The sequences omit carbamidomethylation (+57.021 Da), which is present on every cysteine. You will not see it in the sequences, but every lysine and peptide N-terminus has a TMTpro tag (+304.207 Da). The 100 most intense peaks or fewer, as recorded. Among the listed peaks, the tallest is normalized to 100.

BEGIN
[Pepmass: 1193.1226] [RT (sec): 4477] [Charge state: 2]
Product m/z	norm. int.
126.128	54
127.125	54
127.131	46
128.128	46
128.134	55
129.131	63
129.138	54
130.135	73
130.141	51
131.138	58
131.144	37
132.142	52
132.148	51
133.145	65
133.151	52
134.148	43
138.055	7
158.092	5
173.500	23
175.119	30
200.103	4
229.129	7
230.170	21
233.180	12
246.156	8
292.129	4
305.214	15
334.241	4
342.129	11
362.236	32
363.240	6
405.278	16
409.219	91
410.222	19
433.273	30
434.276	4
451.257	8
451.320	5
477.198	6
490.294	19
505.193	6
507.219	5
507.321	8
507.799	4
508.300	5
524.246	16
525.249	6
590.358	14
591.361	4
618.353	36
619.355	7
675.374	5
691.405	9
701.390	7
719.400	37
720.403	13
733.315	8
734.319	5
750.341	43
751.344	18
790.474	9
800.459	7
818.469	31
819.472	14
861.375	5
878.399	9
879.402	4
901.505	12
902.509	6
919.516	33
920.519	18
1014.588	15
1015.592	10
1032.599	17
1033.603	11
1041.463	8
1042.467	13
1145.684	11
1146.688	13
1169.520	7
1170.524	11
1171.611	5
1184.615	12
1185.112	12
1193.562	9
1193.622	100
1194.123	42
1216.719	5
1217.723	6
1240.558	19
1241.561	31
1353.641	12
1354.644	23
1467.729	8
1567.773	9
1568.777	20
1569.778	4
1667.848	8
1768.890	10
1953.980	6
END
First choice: GAGQTVTIIAQYQPEDYAR
Probability correct: 0.99
Modified residues: only the fixed ones | From protein: Disks large homolog 2 (Dlg2, Q63622) | Location: 489-507 | Protein's organism: Rattus norvegicus | Precursor neutral mass: 2384.231 Da | Stretches of unproven order: P14-E15
What each peak is: 126.128: reporter, 127.125: reporter, 127.131: reporter, 128.128: reporter, 128.134: reporter, 129.131: reporter, 129.138: reporter, 130.135: reporter, 130.141: reporter, 131.138: reporter, 131.144: reporter, 132.142: reporter, 132.148: reporter, 133.145: reporter, 133.151: reporter, 134.148: reporter, 158.092: y1-NH3+, 175.119: y1+, 200.103: internal AQ, 229.129: y2-NH3+, 246.156: y2+, 292.129: internal QY, 305.214: intact tag, 334.241: a1+, 342.129: internal PED, 362.236: b1+, 363.240: b1+ isotope, 405.278: a2+, 409.219: y3+, 410.222: y3+ isotope, 433.273: b2+, 434.276: b2+ isotope, 490.294: b3+, 505.193: internal PEDY, 507.219: y4-NH3+, 524.246: y4+, 525.249: y4+ isotope, 590.358: a4+, 591.361: a4+ isotope, 618.353: b4+, 619.355: b4+ isotope, 691.405: a5+, 701.390: b5-H2O+, 719.400: b5+, 720.403: b5+ isotope, 733.315: y6-NH3+, 734.319: y6-NH3+ isotope, 750.341: y6+, 751.344: y6+ isotope, 790.474: a6+, 800.459: b6-H2O+, 818.469: b6+, 819.472: b6+ isotope, 861.375: y7-NH3+, 878.399: y7+, 879.402: y7+ isotope, 901.505: b7-H2O+, 902.509: b7-H2O+ isotope, 919.516: b7+, 920.519: b7+ isotope, 1014.588: b8-H2O+, 1015.592: b8-H2O+ isotope, 1032.599: b8+, 1033.603: b8+ isotope, 1041.463: y8+, 1145.684: b9+, 1146.688: b9+ isotope, 1169.520: y9+, 1184.615: p-NH3++, 1185.112: p-NH3++ isotope, 1216.719: b10+, 1217.723: b10+ isotope, 1240.558: y10+, 1353.641: y11+, 1567.773: y13+

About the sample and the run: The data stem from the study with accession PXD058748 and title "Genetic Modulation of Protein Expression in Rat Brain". The sample was obtained from Rattus norvegicus. Sample details: material: whole brain. Peptides were produced with trypsin as the protease. Tandem mass spectra were obtained on Orbitrap Fusion by means of HCD fragmentation.